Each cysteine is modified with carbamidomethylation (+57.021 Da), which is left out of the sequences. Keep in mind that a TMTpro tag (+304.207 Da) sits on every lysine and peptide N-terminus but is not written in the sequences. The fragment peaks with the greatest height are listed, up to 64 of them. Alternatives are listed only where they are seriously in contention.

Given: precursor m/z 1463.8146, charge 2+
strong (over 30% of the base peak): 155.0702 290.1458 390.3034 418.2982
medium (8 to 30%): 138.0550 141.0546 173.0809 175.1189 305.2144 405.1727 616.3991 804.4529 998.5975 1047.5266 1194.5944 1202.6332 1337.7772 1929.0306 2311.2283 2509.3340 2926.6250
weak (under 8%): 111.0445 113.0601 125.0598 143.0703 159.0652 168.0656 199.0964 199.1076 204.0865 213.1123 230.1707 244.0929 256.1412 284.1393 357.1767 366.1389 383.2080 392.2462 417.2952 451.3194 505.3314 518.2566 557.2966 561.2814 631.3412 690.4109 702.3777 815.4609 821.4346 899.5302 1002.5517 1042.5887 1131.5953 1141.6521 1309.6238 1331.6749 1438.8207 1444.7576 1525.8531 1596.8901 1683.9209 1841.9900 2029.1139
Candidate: IPTPWVSGTSASTPVVGGIIALIN(deam)DR
Estimated probability: 0.99
Modifications: deamidation on N24; Elemental formula: C126[13C]7H217N31[15N]2O40; Bond coverage: 19 of 25; Species: Python bivittatus; Order not fixed by the main ion series: P2-T3, P4-W5, G8-T9, P14-V15, G17-I19
Peak identities:
- 175.1189: y1
- 290.1458: y2
- 405.1727: y3
- 518.2566: y4
- 631.3412: y5
- 702.3777: y6
- 815.4609: y7
- 1042.5887: y10
- 1141.6521: y11
- 1337.7772: y13
- 1438.8207: y14
- 1525.8531: y15
- 1596.8901: y16
- 1683.9209: y17
- 1841.9900: y19
- 1929.0306: y20
- 2311.2283: y23
- 2509.3340: y25
- 418.2982: b1
- 616.3991: b3
- 899.5302: b5
- 998.5975: b6
- 390.3034: a1
- 2926.6250: prec
- 199.1076: PT internal
- 256.1412: PW-CO internal
- 284.1393: PW internal
- 357.1767: ASTP internal
- 383.2080: PWV internal
- 305.2144: tag ion

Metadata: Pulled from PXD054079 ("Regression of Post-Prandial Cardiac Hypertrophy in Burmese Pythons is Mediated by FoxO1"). Taxon: Python bivittatus. The protein sample was treated with trypsin for digestion. Run on Q Exactive HF-X. Fragment peaks have been charge-reduced to 1+ wherever their charge could be determined.